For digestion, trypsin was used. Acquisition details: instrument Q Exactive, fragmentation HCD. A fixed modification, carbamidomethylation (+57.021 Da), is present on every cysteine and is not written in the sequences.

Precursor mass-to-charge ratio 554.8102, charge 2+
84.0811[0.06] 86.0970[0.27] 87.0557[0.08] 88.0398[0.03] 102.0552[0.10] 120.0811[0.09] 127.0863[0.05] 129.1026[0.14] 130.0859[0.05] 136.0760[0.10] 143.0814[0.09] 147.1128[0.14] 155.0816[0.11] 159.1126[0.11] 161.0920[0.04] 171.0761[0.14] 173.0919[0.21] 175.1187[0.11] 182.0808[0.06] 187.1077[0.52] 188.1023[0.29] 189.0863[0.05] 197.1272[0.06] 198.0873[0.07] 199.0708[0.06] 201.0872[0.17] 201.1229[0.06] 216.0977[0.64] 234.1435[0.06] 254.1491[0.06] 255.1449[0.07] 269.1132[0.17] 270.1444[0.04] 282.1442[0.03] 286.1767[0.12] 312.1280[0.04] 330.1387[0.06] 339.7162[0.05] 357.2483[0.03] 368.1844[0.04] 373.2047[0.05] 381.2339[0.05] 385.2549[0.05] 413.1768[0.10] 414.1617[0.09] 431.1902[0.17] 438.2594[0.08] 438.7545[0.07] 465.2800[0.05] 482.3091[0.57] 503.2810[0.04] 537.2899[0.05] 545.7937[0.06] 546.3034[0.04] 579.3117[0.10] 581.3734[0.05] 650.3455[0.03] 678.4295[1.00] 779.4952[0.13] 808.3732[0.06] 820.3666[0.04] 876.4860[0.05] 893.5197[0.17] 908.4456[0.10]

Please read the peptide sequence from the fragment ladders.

The neutral mass is 1107.606 Da for the 2+ precursor at m/z 554.8102.

Starting from water plus a proton (19.018), the y series reads from the C-terminus:
y1 175.1187: +156.1009 = R
y3 385.2549: +210.1362 = a gap that fits L/I + P (order open)
y4 482.3091: +97.0542 = P
y5 581.3734: +99.0643 = V
y6 678.4295: +97.0561 = P
y8 893.5197: +215.0902 = a gap that fits N + T, or Q + S (order open)
MH+ - last y ion: 215.09 = a gap that fits N + T, or Q + S (order open)

b series (read from the N-terminus; start 1.007, a proton):
b2 216.0977: +215.0904 = a gap that fits N + T, or Q + S (order open)
b3 330.1387: +114.0410 = N
b4 431.1902: +101.0515 = T

From these steps alone: <215.0904>NTPVP<210.1362>R.

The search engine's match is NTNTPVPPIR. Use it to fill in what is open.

NT accounts for the 215.0904 gap (calc. 215.091).
PI accounts for the 210.1362 gap (calc. 210.137).
Whole peptide: calculated 1107.604 Da, measured 1107.606.

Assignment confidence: 99%
What each peak is:
imm L/I 86.0970
a1+ 87.0557
y1+ 175.1187
a2+ 188.1023
PV internal 197.1272
b2-H2O+ 198.0873
b2-NH3+ 199.0708
b2+ 216.0977
b3-H2O+ 312.1280
b3+ 330.1387
y6++ 339.7162
y7-H2O++ 381.2339
y3+ 385.2549
b4-H2O+ 413.1768
b4-NH3+ 414.1617
b4+ 431.1902
y8-H2O++ 438.2594
y8-NH3++ 438.7545
y4-NH3+ 465.2800
y4+ 482.3091
y5+ 581.3734
y6+ 678.4295
y8-NH3+ 876.4860
y8+ 893.5197